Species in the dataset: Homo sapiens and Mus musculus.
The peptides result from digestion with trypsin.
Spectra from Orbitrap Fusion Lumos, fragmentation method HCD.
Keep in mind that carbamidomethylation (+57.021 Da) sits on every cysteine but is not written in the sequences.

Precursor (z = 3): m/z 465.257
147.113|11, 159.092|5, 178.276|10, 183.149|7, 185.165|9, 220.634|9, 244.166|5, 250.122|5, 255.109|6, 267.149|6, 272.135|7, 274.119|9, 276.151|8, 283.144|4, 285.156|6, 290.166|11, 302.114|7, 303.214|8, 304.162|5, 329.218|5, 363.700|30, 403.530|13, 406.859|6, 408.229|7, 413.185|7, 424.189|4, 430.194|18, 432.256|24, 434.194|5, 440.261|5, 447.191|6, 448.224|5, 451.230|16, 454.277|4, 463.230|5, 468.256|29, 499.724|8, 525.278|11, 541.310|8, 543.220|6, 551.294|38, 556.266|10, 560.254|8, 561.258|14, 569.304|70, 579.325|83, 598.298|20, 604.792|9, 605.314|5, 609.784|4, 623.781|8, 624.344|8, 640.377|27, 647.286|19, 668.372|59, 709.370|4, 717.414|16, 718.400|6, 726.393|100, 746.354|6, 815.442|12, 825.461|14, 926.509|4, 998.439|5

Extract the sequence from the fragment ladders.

Precursor m/z = 465.257, charge = 3+, neutral mass = 1392.749 Da.

We read the y series from the C-terminus, starting from water plus a proton (19.018):
y1 147.113: +128.095 = K
y2 303.214: +156.101 = R
y3 432.256: +129.042 = E
y4 579.325: +147.069 = F
y5 726.393: +147.068 = F
y6 825.461: +99.068 = V
y7 926.509: +101.048 = T
Step from the last y ion to MH+: 467.25 = residues left unassigned

Start at 1.007 (a proton) and follow the b series from the N-terminus:
b2 272.135: +271.128 = a gap, perhaps D + R
b4 468.256: +196.121 = a gap, perhaps P + V
b5 569.304: +101.048 = T
b6 668.372: +99.068 = V
b7 815.442: +147.070 = F

From these steps alone: <gap 271.128><gap 196.121>TVFFERK.

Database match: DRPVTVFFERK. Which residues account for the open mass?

Gap 271.128 -> DR (271.128)
Gap 196.121 -> PV (196.121)
Its calculated mass is 1392.751 Da, and the precursor gives 1392.749.

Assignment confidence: almost certain
What each peak is: 147.113 (y1); 303.214 (y2); 432.256 (y3); 579.325 (y4); 290.166 (y4++); 726.393 (y5); 363.700 (y5++); 825.461 (y6); 926.509 (y7); 272.135 (b2); 468.256 (b4); 569.304 (b5); 285.156 (b5++); 668.372 (b6); 815.442 (b7); 709.370 (y5-NH3); 255.109 (b2-NH3); 451.230 (b4-NH3); 551.294 (b5-H2O); 276.151 (b5-H2O++); 440.261 (a4); 541.310 (a5); 640.377 (a6); 424.189 (internal-FFE); 454.277 (internal-RPVT)